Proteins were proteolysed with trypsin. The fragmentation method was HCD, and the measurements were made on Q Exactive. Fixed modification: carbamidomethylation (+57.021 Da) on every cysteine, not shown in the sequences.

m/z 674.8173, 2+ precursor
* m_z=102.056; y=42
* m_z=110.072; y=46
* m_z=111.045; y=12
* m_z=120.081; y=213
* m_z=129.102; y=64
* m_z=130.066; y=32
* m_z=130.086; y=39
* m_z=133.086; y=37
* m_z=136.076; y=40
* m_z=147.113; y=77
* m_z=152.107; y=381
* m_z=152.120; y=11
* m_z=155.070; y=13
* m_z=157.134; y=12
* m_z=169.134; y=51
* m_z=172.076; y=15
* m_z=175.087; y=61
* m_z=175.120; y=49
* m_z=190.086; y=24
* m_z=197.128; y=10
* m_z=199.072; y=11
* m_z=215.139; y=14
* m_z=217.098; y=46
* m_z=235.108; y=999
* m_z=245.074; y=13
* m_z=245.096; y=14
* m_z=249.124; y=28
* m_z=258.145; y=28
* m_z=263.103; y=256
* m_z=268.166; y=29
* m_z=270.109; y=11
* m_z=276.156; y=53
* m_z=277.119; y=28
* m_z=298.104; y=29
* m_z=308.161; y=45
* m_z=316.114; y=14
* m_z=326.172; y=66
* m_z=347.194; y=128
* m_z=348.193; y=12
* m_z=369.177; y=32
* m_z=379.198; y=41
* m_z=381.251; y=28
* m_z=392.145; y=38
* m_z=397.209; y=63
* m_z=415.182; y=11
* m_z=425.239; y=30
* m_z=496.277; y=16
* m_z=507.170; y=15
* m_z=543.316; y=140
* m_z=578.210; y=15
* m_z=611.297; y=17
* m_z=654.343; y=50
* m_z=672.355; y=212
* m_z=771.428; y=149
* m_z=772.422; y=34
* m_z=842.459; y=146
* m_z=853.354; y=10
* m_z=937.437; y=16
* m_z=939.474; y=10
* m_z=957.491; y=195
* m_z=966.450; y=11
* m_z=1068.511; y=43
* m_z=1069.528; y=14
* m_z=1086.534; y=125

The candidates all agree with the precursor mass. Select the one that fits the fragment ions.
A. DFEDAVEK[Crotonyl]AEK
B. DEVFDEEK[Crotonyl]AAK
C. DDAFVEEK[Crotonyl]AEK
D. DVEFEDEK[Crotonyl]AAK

A
Count of matched b and y ions: 13 for A, 2 for B, 5 for C and 1 for D.

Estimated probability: 99%
Fragment matches:
102.056 → imm E
120.081 → imm F
129.102 → y1-H2O
130.086 → y1-NH3
147.113 → y1
235.108 → a2
245.096 → b2-H2O
249.124 → internal FE-CO
258.145 → y2-H2O
263.103 → b2
268.166 → internal K[Crotonyl]A
276.156 → y2
277.119 → internal FE
298.104 → internal EDA-H2O
308.161 → internal EK[Crotonyl]-H2O
316.114 → internal EDA
326.172 → internal EK[Crotonyl]
347.194 → y3
379.198 → internal EK[Crotonyl]A-H2O
392.145 → b3
397.209 → internal EK[Crotonyl]A
415.182 → internal EDAV
425.239 → internal VEK[Crotonyl]
496.277 → internal AVEK[Crotonyl]
507.170 → b4
543.316 → y4
578.210 → b5
654.343 → y5-H2O
672.355 → y5
771.428 → y6
842.459 → y7
939.474 → y8-H2O
957.491 → y8
1068.511 → y9-H2O
1086.534 → y9